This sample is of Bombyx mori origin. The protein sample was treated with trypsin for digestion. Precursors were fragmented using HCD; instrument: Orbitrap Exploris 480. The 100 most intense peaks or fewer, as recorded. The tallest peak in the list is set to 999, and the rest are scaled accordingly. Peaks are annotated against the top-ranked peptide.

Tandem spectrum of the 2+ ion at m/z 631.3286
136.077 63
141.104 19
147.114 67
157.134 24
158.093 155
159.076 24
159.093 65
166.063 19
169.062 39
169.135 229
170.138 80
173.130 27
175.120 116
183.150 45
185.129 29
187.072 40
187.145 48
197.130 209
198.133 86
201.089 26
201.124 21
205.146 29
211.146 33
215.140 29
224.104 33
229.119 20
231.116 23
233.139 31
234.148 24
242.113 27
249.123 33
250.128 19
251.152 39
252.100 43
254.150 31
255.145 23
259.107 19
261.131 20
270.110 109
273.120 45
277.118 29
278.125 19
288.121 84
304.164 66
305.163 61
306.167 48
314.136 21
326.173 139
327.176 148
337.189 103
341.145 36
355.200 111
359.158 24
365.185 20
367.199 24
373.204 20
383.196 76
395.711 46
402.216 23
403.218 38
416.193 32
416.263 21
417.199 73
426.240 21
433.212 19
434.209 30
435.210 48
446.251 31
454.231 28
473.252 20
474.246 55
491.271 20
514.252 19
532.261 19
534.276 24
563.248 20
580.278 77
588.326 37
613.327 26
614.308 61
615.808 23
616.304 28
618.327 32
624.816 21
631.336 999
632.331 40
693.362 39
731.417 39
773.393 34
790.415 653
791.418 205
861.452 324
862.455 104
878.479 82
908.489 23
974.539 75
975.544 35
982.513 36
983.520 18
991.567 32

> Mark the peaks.
158.093 y1-NH3, 159.076 a2, 169.062 b2-H2O, 175.120 y1, 187.072 b2, 270.110 b3-H2O, 288.121 b3, 304.164 y2, 383.196 b4-H2O, 395.711 y6^2, 433.212 y3, 454.231 b5-H2O, 563.248 y4-NH3, 580.278 y4, 616.304 int(PIFEE), 693.362 y5, 773.393 y6-NH3, 790.415 y6, 791.418 y6 isotope, 861.452 y7, 862.455 y7 isotope, 974.539 y8, 975.544 y8 isotope

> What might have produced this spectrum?
EGTIAPIFEER
Confidence: 99%

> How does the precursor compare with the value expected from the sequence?
theoretical_mz=631.3248; error=+6.0 ppm.

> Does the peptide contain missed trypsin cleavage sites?
No, none.

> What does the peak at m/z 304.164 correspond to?
The peak at m/z 304.164 is the ion y2, which here means the last 2 residues (ER), charge 1+.

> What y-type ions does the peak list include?
y1, y2, y3, y4, y5, y6, y7 and y8.